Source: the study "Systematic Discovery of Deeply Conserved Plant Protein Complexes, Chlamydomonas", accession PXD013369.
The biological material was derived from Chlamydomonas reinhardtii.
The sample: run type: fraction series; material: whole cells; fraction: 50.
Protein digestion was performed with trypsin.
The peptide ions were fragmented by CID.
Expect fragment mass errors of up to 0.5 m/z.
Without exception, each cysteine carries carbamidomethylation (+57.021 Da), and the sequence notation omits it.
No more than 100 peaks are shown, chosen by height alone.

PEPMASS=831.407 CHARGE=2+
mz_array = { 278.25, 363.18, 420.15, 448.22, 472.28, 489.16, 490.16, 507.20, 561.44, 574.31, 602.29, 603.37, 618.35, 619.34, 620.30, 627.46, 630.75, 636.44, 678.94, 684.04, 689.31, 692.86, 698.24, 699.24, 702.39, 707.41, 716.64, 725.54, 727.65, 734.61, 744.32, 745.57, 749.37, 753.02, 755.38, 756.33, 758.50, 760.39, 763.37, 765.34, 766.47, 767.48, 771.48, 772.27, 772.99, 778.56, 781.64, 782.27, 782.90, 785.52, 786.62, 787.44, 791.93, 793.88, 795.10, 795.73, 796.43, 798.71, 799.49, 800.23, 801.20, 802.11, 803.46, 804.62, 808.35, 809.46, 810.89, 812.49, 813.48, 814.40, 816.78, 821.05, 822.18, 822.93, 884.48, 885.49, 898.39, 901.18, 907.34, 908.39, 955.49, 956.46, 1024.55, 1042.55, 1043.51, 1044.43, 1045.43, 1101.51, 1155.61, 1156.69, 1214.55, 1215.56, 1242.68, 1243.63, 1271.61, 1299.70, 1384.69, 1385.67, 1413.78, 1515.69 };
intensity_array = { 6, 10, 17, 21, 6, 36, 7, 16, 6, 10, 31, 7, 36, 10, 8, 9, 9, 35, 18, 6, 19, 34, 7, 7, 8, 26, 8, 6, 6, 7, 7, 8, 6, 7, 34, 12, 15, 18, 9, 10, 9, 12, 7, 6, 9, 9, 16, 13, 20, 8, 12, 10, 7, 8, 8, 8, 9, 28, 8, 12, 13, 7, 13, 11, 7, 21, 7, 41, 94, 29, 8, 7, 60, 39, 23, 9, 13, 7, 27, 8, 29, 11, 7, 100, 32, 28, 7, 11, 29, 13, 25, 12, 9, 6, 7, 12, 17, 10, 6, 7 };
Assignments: 278.25 [y2], 363.18 [b3], 420.15 [b4], 448.22 [y4], 489.16 [b5-H2O], 507.20 [b5], 561.44 [y5], 602.29 [b6-H2O], 618.35 [y6], 619.34 [y6 13C], 620.30 [b6], 636.44 [b13++], 689.31 [b7-H2O], 692.86 [b14++], 707.41 [b7 or y14++], 755.38 [y7], 756.33 [y7 13C], 758.50 [b15++], 760.39 [b8-H2O], 822.18 [parent-H2O++], 884.48 [y8], 885.49 [y8 13C], 907.34 [b9], 908.39 [b9 13C], 955.49 [y9], 956.46 [y9 13C], 1024.55 [y10-H2O], 1042.55 [y10], 1043.51 [y10 13C], 1101.51 [b11], 1155.61 [y11], 1156.69 [y11 13C], 1214.55 [b12], 1215.56 [b12 13C], 1242.68 [y12], 1271.61 [b13], 1299.70 [y13], 1384.69 [b14], 1385.67 [b14 13C], 1413.78 [y14], 1515.69 [b15]
Best hit: (pyro)-QHNGSISAEHGIGLMK
Match confidence: 0.99
Competing matches: none
Monoisotopic mass: 1660.7991 Da
Taxon: Chlamydomonas reinhardtii
Residues the ladder does not order: Q1-H2